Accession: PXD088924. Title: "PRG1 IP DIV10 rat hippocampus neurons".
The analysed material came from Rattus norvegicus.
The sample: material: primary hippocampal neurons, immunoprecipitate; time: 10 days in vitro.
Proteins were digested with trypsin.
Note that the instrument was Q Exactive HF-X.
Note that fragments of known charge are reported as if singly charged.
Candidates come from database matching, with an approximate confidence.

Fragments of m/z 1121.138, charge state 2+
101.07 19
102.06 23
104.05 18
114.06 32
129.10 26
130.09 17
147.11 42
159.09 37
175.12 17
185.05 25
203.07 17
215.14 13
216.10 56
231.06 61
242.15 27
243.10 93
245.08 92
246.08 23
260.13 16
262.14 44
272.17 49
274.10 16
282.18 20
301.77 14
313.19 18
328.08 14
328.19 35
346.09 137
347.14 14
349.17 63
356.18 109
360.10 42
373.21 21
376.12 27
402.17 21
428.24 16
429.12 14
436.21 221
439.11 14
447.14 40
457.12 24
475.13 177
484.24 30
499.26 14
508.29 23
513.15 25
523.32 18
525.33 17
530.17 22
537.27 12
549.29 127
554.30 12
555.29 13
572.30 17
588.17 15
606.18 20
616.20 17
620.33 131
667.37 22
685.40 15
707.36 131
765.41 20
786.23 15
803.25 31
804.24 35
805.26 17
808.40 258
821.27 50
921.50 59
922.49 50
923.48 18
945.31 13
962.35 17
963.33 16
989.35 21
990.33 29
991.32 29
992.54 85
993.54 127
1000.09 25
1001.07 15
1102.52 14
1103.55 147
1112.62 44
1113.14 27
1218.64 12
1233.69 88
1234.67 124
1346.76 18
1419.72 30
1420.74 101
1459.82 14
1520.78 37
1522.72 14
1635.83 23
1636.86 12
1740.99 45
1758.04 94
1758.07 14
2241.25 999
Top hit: [Acetyl]-AELQPLALQLEQLLNPRPR 90%
Modifications: acetylation on the N-terminus | Calculated monoisotopic mass: 2240.2641 Da | Matched intensity: 13% | Bond coverage: 8 of 18 | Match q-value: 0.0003 | Protein match: Protein AATF (Aatf, Q9QYW0) | Order not fixed by the main ion series: P5-A7, L8-N15, P16-R17
Peak assignments: 175.12 y1 | 272.17 y2 | 525.33 y4 | 1758.04 y15 | 1000.09 y17^2+ | 114.06 b1 | 243.10 b2 | 356.18 b3 | 484.24 b4 | 765.41 b7 | 508.29 y4-NH3 | 1346.76 y11-NH3 | 1459.82 y12-NH3 | 1740.99 y15-NH3 | 328.19 a3 | 1112.62 parent-NH3^2+ | 101.07 immonium Q | 102.06 immonium E